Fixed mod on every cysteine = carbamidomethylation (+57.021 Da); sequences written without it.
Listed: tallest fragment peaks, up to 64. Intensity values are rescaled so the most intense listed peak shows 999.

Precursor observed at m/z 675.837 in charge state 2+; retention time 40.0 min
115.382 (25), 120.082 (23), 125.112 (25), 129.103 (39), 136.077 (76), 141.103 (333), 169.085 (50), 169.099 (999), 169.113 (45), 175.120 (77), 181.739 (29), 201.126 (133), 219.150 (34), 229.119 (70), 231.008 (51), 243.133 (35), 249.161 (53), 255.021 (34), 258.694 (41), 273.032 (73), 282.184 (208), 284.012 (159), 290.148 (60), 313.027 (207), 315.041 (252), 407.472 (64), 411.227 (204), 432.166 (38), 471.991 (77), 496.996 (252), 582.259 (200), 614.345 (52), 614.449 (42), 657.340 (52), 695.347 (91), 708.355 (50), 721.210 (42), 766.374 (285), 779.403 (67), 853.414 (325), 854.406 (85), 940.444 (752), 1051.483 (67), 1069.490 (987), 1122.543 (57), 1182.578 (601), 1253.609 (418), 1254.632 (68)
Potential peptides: {"PAIQ[Deamidated]SSALYEDR": "99%"}
Mods: deamidation on Q4
Share of listed intensity explained: 71%
Bonds covered: 10 of 11
Protein: Argininosuccinate synthase (ASS1, P00966)
Taxon: Homo sapiens
Measured neutral mass: 1349.659 Da
Order not fixed by the main ion series: Y9-E10
Assignments:
b(2): 169.099
y(9): 1069.490
y(8): 940.444
y(10): 1182.578
y(11): 1253.609
a(2): 141.103
y(7): 853.414
y(6): 766.374
b(3): 282.184
b(4): 411.227
y(4): 582.259
y(5): 695.347
y(1): 175.120
immonium Y: 136.077
y(9)-18: 1051.483
y(2): 290.148

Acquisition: The sample originates from Homo sapiens. The peptide ions were fragmented by HCD.